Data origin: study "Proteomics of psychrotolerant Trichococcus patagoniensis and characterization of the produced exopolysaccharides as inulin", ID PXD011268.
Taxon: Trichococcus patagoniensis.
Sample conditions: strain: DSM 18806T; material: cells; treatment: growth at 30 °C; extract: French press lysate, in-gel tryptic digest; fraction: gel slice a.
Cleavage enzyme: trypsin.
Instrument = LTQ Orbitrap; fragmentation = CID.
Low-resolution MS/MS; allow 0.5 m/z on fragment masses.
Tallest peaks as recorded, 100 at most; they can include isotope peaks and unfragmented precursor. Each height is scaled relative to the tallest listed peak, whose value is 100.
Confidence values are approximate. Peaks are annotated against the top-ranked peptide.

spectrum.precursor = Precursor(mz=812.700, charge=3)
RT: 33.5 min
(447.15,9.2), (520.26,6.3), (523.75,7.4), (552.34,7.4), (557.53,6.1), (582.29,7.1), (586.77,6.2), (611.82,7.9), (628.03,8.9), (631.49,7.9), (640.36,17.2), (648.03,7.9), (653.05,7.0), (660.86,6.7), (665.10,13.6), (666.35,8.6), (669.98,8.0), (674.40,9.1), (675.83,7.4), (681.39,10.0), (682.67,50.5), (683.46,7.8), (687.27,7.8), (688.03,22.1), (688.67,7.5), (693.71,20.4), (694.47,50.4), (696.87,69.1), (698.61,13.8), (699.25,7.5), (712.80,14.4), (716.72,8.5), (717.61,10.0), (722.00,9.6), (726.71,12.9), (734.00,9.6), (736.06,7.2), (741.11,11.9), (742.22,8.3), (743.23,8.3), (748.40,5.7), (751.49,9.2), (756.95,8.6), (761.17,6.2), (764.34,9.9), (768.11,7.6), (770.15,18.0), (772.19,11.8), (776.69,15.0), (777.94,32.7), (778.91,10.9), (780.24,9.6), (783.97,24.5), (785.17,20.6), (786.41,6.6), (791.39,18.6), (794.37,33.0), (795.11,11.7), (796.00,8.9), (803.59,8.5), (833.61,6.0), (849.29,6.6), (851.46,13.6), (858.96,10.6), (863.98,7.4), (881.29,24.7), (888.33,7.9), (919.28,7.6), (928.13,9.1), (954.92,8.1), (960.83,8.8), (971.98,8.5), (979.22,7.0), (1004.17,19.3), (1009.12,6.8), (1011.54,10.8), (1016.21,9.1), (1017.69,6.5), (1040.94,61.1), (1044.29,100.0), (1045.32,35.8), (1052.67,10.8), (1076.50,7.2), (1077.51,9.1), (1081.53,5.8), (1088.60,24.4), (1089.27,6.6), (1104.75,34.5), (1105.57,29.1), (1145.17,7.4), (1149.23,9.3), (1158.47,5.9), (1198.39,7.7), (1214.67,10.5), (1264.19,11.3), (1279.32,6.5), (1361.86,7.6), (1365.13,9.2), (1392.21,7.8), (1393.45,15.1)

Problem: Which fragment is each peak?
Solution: 447.15: y3 +NWK, 734.00: y6 +DDG, 881.29: y7 +F, 1044.29: y8 +Y, 681.39: y11++ +M[Oxidation]GI, 716.72: y12++ +A, 1088.60: y18++, 761.17: b6, 1004.17: b8 +DQ, 611.82: b10++ +AM[Oxidation], 1279.32: b11 +G, 640.36: b11++, 696.87: b12++ +I, 777.94: b13++ +Y, 1052.67: b18++, 743.23: b6-H2O, 1045.32: y8 iso1

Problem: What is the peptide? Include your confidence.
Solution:
1. FIKQDEDQAM[Oxidation]GIYFDDGNWK: 0.99

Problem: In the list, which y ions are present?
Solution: y3, y6, y7, y8, y11, y12 and y18.

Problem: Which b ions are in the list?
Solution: b6, b8, b10, b11, b12, b13 and b18.

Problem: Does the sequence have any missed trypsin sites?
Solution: 1, C-terminal to K3.

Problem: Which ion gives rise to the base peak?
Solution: m/z 1044.29 is labelled y8, which refers to the last 8 residues (YFDDGNWK), charge 1+.